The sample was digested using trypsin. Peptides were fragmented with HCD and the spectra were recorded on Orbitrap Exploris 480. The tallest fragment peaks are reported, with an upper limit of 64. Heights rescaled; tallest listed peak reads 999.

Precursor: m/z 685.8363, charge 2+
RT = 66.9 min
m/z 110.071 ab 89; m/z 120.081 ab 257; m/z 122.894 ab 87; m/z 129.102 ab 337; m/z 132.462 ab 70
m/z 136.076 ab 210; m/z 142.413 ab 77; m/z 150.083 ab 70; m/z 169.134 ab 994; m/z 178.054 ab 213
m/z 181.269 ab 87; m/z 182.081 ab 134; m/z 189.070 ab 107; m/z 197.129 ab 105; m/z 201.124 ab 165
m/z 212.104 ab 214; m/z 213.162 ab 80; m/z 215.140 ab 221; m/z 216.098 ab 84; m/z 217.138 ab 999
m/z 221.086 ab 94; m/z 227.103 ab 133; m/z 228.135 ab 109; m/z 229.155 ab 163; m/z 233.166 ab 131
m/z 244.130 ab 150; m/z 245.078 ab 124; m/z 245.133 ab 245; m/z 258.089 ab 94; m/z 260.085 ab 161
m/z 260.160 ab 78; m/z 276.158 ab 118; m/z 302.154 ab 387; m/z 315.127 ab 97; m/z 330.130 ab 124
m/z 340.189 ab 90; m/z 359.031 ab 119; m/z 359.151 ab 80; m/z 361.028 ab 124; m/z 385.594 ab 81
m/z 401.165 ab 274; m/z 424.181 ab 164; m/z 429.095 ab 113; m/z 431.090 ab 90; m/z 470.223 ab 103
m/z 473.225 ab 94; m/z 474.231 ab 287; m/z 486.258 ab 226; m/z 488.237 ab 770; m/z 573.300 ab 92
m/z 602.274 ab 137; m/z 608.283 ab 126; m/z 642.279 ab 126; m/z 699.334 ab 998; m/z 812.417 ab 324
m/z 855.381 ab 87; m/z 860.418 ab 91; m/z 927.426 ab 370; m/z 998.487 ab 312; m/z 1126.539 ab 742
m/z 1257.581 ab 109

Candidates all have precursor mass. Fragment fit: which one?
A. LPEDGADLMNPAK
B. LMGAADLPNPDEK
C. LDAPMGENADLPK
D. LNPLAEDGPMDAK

Best fit: B

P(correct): 0.99
Peak labels:
y2: 276.16
y4: 488.24
y5: 602.27
y6: 699.33
y7: 812.42
y9: 998.49
y11: 1126.54
y12: 1257.58
b2: 245.13
b3: 302.15
y1-H2O: 129.10
y4-H2O: 470.22
a2: 217.14
int. MG: 189.07
int. PN: 212.10
int. DE: 245.08
int. PNPD: 424.18